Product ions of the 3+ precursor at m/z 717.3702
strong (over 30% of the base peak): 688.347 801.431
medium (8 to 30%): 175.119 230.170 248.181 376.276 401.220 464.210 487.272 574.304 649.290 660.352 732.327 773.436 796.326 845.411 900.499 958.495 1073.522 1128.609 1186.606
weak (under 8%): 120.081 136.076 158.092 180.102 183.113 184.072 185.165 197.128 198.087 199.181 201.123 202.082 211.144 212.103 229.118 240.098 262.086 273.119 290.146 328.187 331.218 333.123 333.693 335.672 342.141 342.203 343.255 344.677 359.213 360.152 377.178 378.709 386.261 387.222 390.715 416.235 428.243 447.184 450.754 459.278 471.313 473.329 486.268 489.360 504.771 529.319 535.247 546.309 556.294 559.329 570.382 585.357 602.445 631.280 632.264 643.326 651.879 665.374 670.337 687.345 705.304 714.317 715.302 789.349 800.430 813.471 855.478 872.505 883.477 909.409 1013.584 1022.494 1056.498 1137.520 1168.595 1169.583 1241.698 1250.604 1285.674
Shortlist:
#1 [TMT6plex]-EGASNLVIDLIM[Oxidation]NASSDR	0.99
Theoretical neutral mass: 2149.0888 Da; Explained intensity: 80%; Bond coverage: 17 of 17; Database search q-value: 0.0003; Measured neutral mass: 2149.089 Da; Residues the ladder does not order: none
Peak labels: y1-NH3 158.092, y1 175.119, int SN-H2O 184.072, int ID-CO 201.123, int SN 202.082, int ID 229.118, cleaved tag 230.170, int M[Oxidation]N 262.086, y2-NH3 273.119, y2 290.146, int VID 328.187, a1 331.218, int M[Oxidation]NA 333.123, int IDL 342.203, b1 359.213, y3-NH3 360.152, y3 377.178, b2 416.235, y4-NH3 447.184, a3 459.278, y4 464.210, b3 487.272, y5 535.247, a4 546.309, b4-H2O 556.294, b4 574.304, y6-H2O 631.280, y6-NH3 632.264, y6 649.290, a5 660.352, b5-H2O 670.337, b5 688.347, y7-CH4SO 732.327, a6 773.436, y7 796.326, b6 801.431, y8-CH4SO 845.411, a7 872.505, b7-NH3 883.477, b7 900.499, y8 909.409, y9-CH4SO 958.495, b8 1013.584, y9 1022.494, y10-CH4SO 1073.522, b9 1128.609, y10 1137.520, y11-CH4SO 1186.606, b10 1241.698, y11 1250.604, y12-CH4SO 1285.674

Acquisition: The sample is from Rattus norvegicus. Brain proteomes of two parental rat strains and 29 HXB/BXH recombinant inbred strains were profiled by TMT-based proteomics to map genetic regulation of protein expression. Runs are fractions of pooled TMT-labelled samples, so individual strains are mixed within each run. Peptides were generated by digestion with trypsin. Fragmentation by HCD; spectra measured on Orbitrap Fusion.